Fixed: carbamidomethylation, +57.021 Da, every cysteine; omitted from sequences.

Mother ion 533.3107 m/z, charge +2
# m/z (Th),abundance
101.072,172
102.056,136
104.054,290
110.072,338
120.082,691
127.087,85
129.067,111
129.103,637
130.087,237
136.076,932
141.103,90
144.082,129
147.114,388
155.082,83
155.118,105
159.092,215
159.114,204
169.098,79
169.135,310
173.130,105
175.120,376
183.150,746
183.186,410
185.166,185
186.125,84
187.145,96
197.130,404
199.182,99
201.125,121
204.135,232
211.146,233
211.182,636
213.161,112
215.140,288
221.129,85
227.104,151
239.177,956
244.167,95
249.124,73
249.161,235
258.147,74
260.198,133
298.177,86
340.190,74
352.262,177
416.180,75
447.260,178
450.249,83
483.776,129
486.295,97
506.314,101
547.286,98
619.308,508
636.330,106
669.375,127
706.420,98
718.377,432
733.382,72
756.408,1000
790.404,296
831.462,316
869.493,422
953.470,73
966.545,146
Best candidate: VPISYFAIR (99%)
PTMs: none
Formula: C52H80N12O12
Calculated monoisotopic mass: 1064.6019 Da
Error: +4.7 ppm
Share of listed intensity explained: 30%
Backbone bonds with an ion: 6 of 8
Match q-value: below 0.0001
Source protein: Transcription factor NDT80 (NDT80, Q5ACU9)
Location: 315-323
Order not shown by the fragments: F6-I8
Identified fragments:
175.120	y1
506.314	y4
669.375	y5
756.408	y6
869.493	y7
966.545	y8
483.776	y8²⁺
197.130	b2
169.135	a2
298.177	internal PIS
120.082	imm(F)
136.076	imm(Y)

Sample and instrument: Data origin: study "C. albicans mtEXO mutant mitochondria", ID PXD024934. Species of origin: Candida albicans. The proteins were cleaved with trypsin. Acquired on LTQ Orbitrap Elite with HCD.